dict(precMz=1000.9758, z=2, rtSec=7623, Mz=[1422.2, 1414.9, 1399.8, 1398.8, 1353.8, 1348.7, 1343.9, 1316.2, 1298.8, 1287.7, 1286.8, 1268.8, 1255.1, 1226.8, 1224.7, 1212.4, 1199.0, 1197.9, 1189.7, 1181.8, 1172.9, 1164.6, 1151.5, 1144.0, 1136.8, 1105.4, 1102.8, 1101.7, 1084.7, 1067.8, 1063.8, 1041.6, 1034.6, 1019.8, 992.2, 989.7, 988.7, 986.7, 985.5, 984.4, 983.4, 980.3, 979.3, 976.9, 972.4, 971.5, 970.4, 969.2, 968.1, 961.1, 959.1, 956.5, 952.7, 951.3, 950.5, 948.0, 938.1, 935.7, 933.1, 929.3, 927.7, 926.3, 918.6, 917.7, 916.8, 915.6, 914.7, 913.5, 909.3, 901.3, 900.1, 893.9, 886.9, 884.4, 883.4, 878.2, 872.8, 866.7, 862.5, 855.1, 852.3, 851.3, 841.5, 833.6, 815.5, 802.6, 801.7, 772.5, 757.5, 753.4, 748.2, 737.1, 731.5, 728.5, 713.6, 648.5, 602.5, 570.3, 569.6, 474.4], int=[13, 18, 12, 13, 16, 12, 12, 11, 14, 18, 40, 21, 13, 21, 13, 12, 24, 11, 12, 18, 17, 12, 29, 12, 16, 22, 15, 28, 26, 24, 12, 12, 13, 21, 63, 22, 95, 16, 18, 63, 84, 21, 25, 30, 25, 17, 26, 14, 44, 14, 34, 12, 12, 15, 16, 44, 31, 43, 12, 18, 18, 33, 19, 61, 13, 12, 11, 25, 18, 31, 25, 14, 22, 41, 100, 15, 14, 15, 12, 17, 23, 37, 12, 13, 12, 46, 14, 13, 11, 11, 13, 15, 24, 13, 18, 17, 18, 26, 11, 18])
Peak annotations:
602.5  y(5)
731.5  y(6) +E
802.6  y(7) +A
917.7  y(8) +D
988.7  y(9) +A
1101.7  y(10) +I
1286.8  y(12) +NA
1414.9  y(13) +Q
1084.7  b(10)
935.7  b(17)^2+
1268.8  y(12)-H2O
1181.8  b(11)-H2O
474.4  b(4) or y(4)
992.2  precursor-H2O^2+
918.6  y(8) isotope
989.7  y(9) isotope
1102.8  y(10) isotope
1287.7  y(12) isotope
Top candidate: QC(cam)ANLQNAIADAEQRGEL, probability 0.99
Calculated mass: 1999.9382 Da
Specificity: one end was not made by the enzyme

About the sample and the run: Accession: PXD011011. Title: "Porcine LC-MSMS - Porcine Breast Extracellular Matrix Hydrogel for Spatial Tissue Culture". Organism of origin: Sus scrofa domesticus. Experimental condition: material: decellularized breast fatty tissue extracellular matrix. Proteins were subjected to digestion with trypsin. MS used: LTQ Orbitrap Elite. Fragment m/z values are accurate only to about 0.5.